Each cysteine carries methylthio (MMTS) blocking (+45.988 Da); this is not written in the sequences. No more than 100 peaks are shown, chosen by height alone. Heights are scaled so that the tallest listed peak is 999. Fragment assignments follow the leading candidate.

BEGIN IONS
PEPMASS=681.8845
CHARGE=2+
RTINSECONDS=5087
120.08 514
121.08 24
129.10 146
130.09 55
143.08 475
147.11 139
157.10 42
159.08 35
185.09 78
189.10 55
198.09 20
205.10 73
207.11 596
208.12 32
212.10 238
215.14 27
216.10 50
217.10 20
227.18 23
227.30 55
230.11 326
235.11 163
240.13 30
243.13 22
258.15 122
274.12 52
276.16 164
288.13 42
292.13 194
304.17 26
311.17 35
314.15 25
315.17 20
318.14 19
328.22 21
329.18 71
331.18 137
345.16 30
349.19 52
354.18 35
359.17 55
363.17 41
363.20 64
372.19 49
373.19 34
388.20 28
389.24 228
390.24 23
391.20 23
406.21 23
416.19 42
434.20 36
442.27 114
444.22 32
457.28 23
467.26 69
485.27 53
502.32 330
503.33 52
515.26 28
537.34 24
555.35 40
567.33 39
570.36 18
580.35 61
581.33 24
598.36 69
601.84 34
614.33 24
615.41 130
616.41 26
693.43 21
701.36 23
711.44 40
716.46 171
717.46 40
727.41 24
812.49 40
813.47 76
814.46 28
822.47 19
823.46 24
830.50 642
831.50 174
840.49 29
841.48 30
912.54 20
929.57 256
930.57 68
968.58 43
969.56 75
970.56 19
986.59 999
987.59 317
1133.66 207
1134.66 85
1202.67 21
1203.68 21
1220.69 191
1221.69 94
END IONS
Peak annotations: 120.08 is F immonium | 121.08 is F immonium isotope | 129.10 is y1-H2O+ | 130.09 is y1-NH3+ | 143.08 is b2+ | 147.11 is y1+ | 157.10 is internal-GV | 159.08 is internal-AS | 198.09 is internal-NT-H2O | 205.10 is internal-FG | 207.11 is internal-SF-CO | 208.12 is internal-SF-CO isotope | 212.10 is b3-H2O+ | 215.14 is internal-TI | 216.10 is internal-NT | 217.10 is internal-SF-H2O | 227.18 is internal-IL | 230.11 is b3+ | 235.11 is internal-SF | 243.13 is internal-LE | 258.15 is y2-H2O+ | 274.12 is internal-SFG-H2O | 276.16 is y2+ | 292.13 is internal-SFG | 304.17 is internal-FGV | 311.17 is internal-NTI-H2O | 315.17 is internal-VNT | 328.22 is internal-TIL | 329.18 is internal-NTI | 359.17 is b4-H2O+ | 363.17 is internal-ASFG | 372.19 is internal-GVNT | 389.24 is y3+ | 390.24 is y3+ isotope | 391.20 is internal-SFGV | 406.21 is a5+ | 416.19 is b5-H2O+ | 434.20 is b5+ | 442.27 is internal-NTIL | 502.32 is y4+ | 503.33 is y4+ isotope | 515.26 is b6-H2O+ | 567.33 is y10++ | 601.84 is y11-H2O++ | 615.41 is y5+ | 616.41 is y5+ isotope | 716.46 is y6+ | 717.46 is y6+ isotope | 812.49 is y7-H2O+ | 813.47 is y7-NH3+ | 830.50 is y7+ | 831.50 is y7+ isotope | 912.54 is y8-NH3+ | 929.57 is y8+ | 930.57 is y8+ isotope | 968.58 is y9-H2O+ | 969.56 is y9-NH3+ | 986.59 is y9+ | 987.59 is y9+ isotope | 1133.66 is y10+ | 1134.66 is y10+ isotope | 1202.67 is y11-H2O+ | 1203.68 is y11-H2O+ isotope | 1220.69 is y11+ | 1221.69 is y11+ isotope
Putative peptide: AASFGVNTILLEK 99%
Mods: none
Error: -0.7 ppm
Backbone bonds with an ion: 11 of 12
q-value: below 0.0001
Measured neutral mass: 1361.754 Da

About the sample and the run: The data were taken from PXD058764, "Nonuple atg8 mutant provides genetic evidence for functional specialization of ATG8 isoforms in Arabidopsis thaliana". Origin (species): Arabidopsis thaliana. Sample details: strain: Col-0; material: seedlings, 7-day-old; extract: streptavidin pull-down of biotinylated proteins, on-bead trypsin digest. The peptides result from digestion with trypsin. Measured on Orbitrap Exploris 480 (HCD).